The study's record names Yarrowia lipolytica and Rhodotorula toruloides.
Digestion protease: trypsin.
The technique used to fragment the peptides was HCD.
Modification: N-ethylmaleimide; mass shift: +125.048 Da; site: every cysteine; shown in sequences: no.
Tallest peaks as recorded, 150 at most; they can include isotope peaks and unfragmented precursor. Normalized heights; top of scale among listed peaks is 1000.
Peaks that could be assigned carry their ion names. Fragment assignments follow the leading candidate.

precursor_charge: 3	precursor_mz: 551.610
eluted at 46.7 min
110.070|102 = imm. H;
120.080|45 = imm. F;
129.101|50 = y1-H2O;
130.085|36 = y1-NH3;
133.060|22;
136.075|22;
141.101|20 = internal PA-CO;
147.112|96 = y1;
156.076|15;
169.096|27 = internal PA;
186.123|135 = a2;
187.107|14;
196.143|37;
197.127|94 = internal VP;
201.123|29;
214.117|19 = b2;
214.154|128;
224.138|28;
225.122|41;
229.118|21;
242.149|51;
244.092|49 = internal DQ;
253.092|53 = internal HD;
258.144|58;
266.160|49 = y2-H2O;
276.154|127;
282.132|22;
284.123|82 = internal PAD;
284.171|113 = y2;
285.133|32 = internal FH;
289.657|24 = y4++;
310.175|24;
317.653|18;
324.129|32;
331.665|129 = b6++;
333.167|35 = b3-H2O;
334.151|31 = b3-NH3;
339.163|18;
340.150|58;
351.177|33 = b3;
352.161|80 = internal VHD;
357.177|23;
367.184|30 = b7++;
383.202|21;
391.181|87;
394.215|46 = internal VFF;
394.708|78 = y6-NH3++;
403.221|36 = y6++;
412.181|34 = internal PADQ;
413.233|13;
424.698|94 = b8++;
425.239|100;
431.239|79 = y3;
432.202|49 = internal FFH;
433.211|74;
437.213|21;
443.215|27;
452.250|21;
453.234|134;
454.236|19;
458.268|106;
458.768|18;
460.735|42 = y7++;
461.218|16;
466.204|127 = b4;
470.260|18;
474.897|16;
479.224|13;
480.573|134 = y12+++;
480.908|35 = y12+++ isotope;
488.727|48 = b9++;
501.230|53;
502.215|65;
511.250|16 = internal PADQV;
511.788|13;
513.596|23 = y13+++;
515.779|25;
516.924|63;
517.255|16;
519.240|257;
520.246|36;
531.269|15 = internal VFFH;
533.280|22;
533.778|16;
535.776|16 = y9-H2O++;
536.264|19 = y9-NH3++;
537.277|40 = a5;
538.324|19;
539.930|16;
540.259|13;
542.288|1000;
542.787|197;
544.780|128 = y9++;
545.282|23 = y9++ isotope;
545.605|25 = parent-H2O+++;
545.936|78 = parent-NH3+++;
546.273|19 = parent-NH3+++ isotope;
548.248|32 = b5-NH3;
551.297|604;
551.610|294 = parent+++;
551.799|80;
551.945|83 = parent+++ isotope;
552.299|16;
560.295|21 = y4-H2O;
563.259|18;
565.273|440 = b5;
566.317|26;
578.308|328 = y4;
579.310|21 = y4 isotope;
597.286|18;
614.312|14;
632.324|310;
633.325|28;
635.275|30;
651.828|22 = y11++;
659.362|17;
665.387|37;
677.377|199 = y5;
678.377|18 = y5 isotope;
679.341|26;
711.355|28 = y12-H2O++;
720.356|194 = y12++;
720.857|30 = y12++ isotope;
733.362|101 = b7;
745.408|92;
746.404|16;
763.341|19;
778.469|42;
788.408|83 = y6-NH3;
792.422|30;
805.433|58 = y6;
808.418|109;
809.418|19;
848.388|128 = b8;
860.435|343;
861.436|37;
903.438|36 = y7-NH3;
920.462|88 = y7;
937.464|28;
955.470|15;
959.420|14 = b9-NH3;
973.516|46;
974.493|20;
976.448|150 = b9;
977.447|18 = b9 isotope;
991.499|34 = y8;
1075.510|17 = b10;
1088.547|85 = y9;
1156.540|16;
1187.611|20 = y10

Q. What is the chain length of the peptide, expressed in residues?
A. Residue count: 14.

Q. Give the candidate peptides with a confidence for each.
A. NVHDVPADQVFFHK, firm